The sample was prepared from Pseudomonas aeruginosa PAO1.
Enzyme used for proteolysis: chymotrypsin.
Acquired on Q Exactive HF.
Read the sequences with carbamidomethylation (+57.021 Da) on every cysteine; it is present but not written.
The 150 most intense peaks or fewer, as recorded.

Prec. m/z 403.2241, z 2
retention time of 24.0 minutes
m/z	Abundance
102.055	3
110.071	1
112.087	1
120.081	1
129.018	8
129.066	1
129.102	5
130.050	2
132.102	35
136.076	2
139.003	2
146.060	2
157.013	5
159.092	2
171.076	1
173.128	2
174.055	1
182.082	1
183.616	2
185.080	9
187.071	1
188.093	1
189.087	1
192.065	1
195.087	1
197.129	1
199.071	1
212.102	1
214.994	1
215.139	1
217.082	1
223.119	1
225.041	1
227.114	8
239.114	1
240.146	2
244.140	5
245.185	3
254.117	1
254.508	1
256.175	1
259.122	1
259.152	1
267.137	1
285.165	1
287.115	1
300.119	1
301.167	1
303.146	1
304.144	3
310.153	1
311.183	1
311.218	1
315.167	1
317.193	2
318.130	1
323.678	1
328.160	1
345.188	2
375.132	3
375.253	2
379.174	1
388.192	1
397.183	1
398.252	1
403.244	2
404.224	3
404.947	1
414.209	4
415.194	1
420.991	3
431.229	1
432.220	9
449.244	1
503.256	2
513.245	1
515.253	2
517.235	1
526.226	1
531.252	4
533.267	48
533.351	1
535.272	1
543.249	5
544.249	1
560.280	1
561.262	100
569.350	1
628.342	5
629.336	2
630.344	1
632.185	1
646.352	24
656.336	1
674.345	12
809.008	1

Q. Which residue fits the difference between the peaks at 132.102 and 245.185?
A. Difference 113.083, in line with leucine or isoleucine (L/I) (residue mass 113.084).

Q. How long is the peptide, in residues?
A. 7 residues in total.

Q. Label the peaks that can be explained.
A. 132.102 y1 +L; 245.185 y2 +L; 244.140 b2 +SR; 345.188 b3 +T; 432.220 b4 +S; 561.262 b5 +E; 674.345 b6 +L; 227.114 b2-NH3; 328.160 b3-NH3; 414.209 b4-H2O; 415.194 b4-NH3; 543.249 b5-H2O; 656.336 b6-H2O; 317.193 a3; 404.224 a4; 533.267 a5; 646.352 a6; 171.076 internal-TS-H2O; 189.087 internal-TS; 199.071 internal-SE-H2O; 217.082 internal-SE; 300.119 internal-TSE-H2O; 318.130 internal-TSE; 102.055 imm(E); 112.087 imm(R-NH3); 544.249 b5-H2O+i

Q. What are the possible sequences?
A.
1) SRTSELL (0.99)

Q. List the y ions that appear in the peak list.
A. y1 and y2.

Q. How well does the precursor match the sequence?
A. The error is -0.6 ppm, given a calculated m/z of 403.2243.

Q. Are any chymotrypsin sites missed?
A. 1 skipped, after L6.